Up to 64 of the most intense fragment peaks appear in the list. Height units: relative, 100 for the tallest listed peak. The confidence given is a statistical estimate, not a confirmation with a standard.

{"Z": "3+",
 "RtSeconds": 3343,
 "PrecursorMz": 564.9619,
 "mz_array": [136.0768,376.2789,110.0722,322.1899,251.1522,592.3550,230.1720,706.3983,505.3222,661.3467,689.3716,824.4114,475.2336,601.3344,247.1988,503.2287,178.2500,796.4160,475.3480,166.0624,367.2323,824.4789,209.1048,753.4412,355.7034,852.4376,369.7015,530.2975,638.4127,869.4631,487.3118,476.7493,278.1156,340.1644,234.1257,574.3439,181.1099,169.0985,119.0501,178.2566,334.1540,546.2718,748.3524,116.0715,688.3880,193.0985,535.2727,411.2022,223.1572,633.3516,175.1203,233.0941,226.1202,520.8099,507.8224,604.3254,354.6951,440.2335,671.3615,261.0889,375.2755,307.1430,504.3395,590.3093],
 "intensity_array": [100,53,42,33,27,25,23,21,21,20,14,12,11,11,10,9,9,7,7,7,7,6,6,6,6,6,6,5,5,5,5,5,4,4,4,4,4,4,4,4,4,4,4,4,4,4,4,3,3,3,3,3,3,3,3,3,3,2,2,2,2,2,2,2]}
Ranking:
1. IHAPAGGGYYNSEK[+229.1629] | 99%
PTMs: a TMT 6/10/11-plex tag on K14 | Elemental formula: C73[13C]4H114N19[15N]O23 | Theoretical neutral mass: 1691.8470 Da | Backbone bonds with an ion: 9 of 13 | Neutral mass: 1691.864 Da | Residues whose order the peaks leave open: I1-H2, P4-G7
Peaks accounted for: {"imm H": 110.0722, "imm Y": 136.0768, "int AP": 169.0985, "int HA-CO": 181.1099, "int HA": 209.1048, "a2": 223.1572, "int PAG": 226.1202, "whole tag": 230.1720, "b2": 251.1522, "int YN": 278.1156, "b3": 322.1899, "int PAGGG": 340.1644, "y1": 376.2789, "y2-H2O": 487.3118, "int PAGGGY": 503.2287, "y2": 505.3222, "y3-H2O": 574.3439, "y3": 592.3550, "b7": 604.3254, "a8": 633.3516, "b8": 661.3467, "y4-H2O": 688.3880, "y4-NH3": 689.3716, "y4": 706.3983, "a9": 796.4160, "b9": 824.4114, "y5-NH3": 852.4376, "y5": 869.4631}

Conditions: This one is from Desulfitobacterium hafniense DCB-2. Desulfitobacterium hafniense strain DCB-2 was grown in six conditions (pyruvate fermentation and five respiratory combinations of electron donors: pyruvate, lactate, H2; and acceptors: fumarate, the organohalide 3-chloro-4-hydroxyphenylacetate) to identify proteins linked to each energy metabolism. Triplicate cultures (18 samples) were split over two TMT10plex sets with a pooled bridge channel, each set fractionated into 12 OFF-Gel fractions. Recorded for this sample: strain: DCB-2; material: cells; extract: OFF-Gel peptide fraction; fraction: 08. Proteins were proteolysed with trypsin. The mass spectrometer used was Orbitrap Fusion Lumos, with HCD as the fragmentation method.